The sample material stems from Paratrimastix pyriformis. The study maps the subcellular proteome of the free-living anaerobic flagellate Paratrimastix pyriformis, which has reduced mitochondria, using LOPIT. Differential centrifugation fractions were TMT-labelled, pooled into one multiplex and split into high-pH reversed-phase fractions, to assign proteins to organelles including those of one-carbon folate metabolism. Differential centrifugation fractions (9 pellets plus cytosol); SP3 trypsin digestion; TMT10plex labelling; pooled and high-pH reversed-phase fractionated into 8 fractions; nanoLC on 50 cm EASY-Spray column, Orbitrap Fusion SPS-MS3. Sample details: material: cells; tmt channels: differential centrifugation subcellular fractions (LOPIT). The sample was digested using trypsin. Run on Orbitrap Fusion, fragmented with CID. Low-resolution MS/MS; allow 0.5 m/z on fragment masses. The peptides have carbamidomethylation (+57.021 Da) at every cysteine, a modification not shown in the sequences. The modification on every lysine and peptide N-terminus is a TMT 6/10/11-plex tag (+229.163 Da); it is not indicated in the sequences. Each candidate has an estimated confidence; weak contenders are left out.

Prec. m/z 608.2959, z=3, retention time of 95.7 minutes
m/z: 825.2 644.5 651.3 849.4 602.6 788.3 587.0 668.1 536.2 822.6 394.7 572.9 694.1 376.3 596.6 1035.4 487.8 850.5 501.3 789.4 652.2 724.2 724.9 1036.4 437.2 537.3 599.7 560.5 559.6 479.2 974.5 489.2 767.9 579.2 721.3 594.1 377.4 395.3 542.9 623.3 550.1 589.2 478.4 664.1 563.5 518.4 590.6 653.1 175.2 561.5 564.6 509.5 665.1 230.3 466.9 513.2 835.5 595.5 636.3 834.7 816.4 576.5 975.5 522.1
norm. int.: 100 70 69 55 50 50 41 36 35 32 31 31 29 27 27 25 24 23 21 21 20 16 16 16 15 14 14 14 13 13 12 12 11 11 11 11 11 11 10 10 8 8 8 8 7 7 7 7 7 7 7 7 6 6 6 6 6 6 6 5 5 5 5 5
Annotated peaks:
175.2 y1
437.2 y3
536.2 y4
651.3 y5
788.3 y6
394.7 y6++
974.5 y7
487.8 y7++
724.2 y12++
478.4 b2
721.3 b5
849.4 b6
1035.4 b7
587.0 b8++
644.5 b9++
694.1 b10++
767.9 b11++
825.2 b12++
542.9 y8-H2O++
579.2 a3
602.6 precursor-H2O+++
537.3 y4 isotope
652.2 y5 isotope
789.4 y6 isotope
850.5 b6 isotope
975.5 y7 isotope
1036.4 b7 isotope
Candidate: FTEGGQWHDVFDR
Posterior probability: 99%
Lower-ranked matches: none close
PTMs: only the fixed ones; Error: +1.2 ppm; Backbone bonds with an ion: 10 of 12; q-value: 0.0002; Source protein: Ribose-phosphate pyrophosphokinase 4 (PAPYR_3596, A0ABQ8UP33); Location: 321-333; Residues the ladder does not order: E3-G5